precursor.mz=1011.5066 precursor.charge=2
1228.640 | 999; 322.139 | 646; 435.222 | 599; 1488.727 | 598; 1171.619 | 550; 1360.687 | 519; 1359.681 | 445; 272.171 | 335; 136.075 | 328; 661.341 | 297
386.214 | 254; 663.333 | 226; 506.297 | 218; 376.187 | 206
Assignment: TGYLVEMGPTAQIFQNPR
Certainty: very high, 99%
Other possibilities: none in contention
Molecular formula: C90H140N24O27S; Calculated monoisotopic mass: 2021.0040 Da; Precursor error: -2.7 ppm; Cleavages seen: 9 of 17; Observed mass: 2020.999 Da; Stretches of unproven order: T1-Y3, P9-I13, F14-Q15, P17-R18
Peak assignments:
- y(11), 1228.640
- b(3), 322.139
- b(4), 435.222
- y(13), 1488.727
- y(10), 1171.619
- y(12) isotope, 1360.687
- y(12), 1359.681
- y(2), 272.171
- imm. Y, 136.075
- y(5), 661.341
- y(3), 386.214
- b(6), 663.333

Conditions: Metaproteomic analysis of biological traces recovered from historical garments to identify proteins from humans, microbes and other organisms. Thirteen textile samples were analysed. Sample conditions: material: biological traces on historical clothing; extract: SDS-PAGE single band, trypsin digest. Proteins were proteolysed with trypsin. The peptides were measured on Orbitrap Astral.